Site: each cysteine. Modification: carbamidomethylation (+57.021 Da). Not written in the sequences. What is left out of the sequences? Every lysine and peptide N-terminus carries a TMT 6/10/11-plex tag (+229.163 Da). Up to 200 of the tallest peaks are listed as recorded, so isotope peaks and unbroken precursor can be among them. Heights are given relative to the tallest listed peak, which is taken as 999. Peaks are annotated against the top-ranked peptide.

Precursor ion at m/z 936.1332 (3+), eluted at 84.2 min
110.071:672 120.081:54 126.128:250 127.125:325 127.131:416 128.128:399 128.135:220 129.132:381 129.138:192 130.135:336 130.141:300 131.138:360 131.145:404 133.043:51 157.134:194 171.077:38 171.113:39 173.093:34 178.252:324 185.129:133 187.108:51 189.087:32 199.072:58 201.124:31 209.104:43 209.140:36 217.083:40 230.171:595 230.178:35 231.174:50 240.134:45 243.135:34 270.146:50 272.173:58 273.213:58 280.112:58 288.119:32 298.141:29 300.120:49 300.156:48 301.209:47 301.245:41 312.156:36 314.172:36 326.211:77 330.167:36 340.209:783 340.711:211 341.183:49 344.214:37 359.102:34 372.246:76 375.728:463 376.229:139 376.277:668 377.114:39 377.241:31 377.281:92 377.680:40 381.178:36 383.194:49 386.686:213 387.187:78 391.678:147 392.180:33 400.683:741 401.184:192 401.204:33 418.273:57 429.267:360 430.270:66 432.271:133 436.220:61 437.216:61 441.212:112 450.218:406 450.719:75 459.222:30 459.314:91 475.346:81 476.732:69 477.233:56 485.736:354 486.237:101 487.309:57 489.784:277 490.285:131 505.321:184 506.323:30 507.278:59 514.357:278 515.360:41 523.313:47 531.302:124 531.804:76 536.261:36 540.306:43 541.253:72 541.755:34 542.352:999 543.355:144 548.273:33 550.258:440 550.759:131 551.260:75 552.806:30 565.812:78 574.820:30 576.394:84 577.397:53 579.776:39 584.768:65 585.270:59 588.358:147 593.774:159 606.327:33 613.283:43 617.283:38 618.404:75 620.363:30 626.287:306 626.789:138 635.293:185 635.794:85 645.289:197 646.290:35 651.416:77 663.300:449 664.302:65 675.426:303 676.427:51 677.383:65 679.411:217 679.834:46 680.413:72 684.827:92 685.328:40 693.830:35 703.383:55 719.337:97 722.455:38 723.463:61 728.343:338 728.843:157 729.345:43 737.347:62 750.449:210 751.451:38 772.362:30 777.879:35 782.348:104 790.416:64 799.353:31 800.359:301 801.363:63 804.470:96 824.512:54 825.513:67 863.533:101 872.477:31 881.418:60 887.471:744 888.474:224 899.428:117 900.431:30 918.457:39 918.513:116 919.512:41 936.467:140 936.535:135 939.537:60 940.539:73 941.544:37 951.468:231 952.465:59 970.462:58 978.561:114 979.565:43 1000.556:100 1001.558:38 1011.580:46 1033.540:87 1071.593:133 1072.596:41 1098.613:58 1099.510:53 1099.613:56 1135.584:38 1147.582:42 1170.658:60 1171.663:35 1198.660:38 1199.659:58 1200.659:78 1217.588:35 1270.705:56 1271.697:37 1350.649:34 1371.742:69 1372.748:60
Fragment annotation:
mz,ion
110.07,imm. H
120.08,imm. F
126.13,reporter ion
127.13,reporter ion
127.13,reporter ion
128.13,reporter ion
128.14,reporter ion
129.13,reporter ion
129.14,reporter ion
130.14,reporter ion
130.14,reporter ion
131.14,reporter ion
131.15,reporter ion
133.04,imm. C(cam)
230.17,intact tag
231.17,intact tag M+1
273.21,a1
300.16,int(AID)
301.21,b1
312.16,int(IDT-H2O)
330.17,int(IDT)
340.21,b5^2
340.71,b5^2 M+1
359.10,int(DTC-H2O)
372.25,b2
375.73,b6^2
376.23,b6^2 M+1
376.28,y1
377.11,int(DTC)
377.28,y1 M+1
401.20,int(AIDT)
429.27,b3
430.27,b3 M+1
432.27,b7^2
437.22,int(HAID)
487.31,y2-H2O
489.78,b8^2
490.29,b8^2 M+1
505.32,y2
506.32,y2 M+1
514.36,a4
515.36,a4 M+1
531.30,b9-H2O^2
531.80,b9-H2O^2 M+1
540.31,b9^2
542.35,b4
543.36,b4 M+1
618.40,y3
651.42,a5
675.43,y4
676.43,y4 M+1
679.41,b5
680.41,b5 M+1
722.46,a6
750.45,b6
751.45,b6 M+1
777.88,b13-H2O^2
804.47,y5
863.53,b7
918.51,y6
919.51,y6 M+1
978.56,b8
979.57,b8 M+1
1033.54,y7
1147.58,y8
1217.59,y9-NH3
Plausible peptides:
  AAGIHAIDTCFADSNDNEGLEK, firm, 99%
PTMs: only the fixed ones
Molecular formula: C113[13C]8H190N30[15N]2O42S
Theoretical neutral mass: 2805.3645 Da
Error: +4.7 ppm
Intensity explained: 49%
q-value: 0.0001
Protein: Citryl-CoA lyase (Dhaf_4207, B8FTX2)
Protein positions: 185-206
Protein's organism: Desulfitobacterium hafniense

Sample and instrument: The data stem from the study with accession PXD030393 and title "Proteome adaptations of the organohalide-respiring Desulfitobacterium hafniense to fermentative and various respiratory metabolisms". Organism of origin: Desulfitobacterium hafniense DCB-2. Sample details: strain: DCB-2; material: cells; extract: OFF-Gel peptide fraction; fraction: 01. Digested with trypsin. Acquired on Orbitrap Fusion Lumos with HCD.